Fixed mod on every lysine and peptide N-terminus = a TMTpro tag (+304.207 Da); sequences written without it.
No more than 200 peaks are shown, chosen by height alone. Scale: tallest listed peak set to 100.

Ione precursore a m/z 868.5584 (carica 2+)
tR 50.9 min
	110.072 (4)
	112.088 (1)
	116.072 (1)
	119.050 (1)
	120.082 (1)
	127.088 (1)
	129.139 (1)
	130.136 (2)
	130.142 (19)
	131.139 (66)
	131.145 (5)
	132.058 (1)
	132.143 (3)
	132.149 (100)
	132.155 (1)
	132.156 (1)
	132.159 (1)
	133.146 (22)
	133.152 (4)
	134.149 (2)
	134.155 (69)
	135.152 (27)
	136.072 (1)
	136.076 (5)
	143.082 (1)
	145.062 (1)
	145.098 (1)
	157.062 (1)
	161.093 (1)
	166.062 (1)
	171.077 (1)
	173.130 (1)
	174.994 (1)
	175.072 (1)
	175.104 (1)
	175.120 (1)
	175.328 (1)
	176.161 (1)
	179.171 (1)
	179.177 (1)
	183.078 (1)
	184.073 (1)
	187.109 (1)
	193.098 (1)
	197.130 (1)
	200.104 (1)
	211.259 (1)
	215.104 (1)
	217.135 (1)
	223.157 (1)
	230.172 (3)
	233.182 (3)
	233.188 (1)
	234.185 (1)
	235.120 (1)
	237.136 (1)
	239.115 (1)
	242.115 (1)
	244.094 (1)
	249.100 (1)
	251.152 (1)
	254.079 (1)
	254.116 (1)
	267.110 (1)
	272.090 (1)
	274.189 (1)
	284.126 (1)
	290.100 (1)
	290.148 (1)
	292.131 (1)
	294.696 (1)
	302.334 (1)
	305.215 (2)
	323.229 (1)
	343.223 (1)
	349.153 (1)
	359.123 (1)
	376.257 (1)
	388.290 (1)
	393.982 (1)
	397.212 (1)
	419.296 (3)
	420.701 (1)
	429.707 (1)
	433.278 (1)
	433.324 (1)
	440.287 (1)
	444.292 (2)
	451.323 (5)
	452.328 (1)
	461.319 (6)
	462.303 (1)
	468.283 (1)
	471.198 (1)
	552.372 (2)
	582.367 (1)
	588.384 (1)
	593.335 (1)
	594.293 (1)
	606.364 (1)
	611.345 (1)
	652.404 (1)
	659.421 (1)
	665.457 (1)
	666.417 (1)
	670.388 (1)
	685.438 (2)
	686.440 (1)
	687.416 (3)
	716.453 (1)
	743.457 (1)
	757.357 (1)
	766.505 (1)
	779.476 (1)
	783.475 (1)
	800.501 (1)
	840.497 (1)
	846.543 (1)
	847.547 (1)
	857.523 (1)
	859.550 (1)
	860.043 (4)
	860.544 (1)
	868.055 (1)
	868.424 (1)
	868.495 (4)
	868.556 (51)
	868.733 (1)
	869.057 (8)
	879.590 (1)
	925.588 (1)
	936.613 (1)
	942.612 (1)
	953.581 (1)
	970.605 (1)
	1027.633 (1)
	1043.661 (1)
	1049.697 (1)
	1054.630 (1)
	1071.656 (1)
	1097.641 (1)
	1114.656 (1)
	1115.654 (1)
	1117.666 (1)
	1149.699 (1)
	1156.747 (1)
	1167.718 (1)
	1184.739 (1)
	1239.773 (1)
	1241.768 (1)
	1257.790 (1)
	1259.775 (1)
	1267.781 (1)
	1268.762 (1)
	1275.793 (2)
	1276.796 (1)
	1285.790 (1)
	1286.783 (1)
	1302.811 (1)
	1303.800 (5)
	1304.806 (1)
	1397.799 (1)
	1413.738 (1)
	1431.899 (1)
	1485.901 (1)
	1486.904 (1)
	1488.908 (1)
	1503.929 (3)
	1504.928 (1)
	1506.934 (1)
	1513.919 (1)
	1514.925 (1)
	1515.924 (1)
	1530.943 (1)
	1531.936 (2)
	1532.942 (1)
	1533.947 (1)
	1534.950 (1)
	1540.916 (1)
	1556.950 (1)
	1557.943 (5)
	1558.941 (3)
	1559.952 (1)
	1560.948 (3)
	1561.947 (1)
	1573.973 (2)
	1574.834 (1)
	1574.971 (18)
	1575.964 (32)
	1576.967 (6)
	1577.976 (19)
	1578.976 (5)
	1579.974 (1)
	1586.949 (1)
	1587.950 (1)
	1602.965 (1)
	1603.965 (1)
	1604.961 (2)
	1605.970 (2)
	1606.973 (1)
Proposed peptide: RPELGITLTK
Match confidence: confident
Modified residues: only the fixed ones | Chemical formula: C66[13C]14H140N16[15N]4O21 | Calculated monoisotopic mass: 1735.0853 Da | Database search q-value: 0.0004 | Protein: Glycogenin-1 (Gyg1, Q9R062) | Residues: 77-86 | Protein's organism: Mus musculus | Observed mass: 1735.102 Da | Order not shown by the fragments: P2-E3
Fragment matches:
- R-NH3 immonium, 112.09
- reporter, 129.14
- reporter, 130.14
- reporter, 130.14
- reporter, 131.14
- reporter, 131.15
- reporter, 132.14
- reporter, 132.15
- reporter, 132.16
- reporter, 133.15
- reporter, 133.15
- reporter, 134.15
- reporter, 134.16
- reporter, 135.15
- tag ion, 305.22
- int. PELG, 397.21
- a1, 433.32
- y1, 451.32
- y1 M+1, 452.33
- b1, 461.32
- y2, 552.37
- int. PELGIT, 611.35
- a3, 659.42
- y3, 665.46
- b3-NH3, 670.39
- b3, 687.42
- y4, 766.51
- b4-NH3, 783.48
- b4, 800.50
- b5-NH3, 840.50
- b5, 857.52
- p-H2O²⁺, 859.55
- p-NH3²⁺, 860.04
- p-NH3²⁺ M+1, 860.54
- p²⁺, 868.56
- p²⁺ M+1, 869.06
- y5, 879.59
- y6, 936.61
- a6, 942.61
- b6-NH3, 953.58
- b6, 970.61
- a7, 1043.66
- y7, 1049.70
- b7-NH3, 1054.63
- b7, 1071.66
- a8, 1156.75
- b8-NH3, 1167.72
- b8, 1184.74
- y9-H2O, 1257.79
- b9-H2O, 1267.78
- b9-NH3, 1268.76
- y9, 1275.79
- y9 M+1, 1276.80
- b9, 1285.79
- b9 M+1, 1286.78

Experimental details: Derived from Mus musculus. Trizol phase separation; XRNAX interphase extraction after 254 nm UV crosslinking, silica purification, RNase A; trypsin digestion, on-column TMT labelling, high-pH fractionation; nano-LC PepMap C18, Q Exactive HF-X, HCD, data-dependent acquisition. Conditions of this sample: material: whole brain. Enzyme: trypsin. Mass spectrometer: Q Exactive HF-X. Fragmentation method: HCD.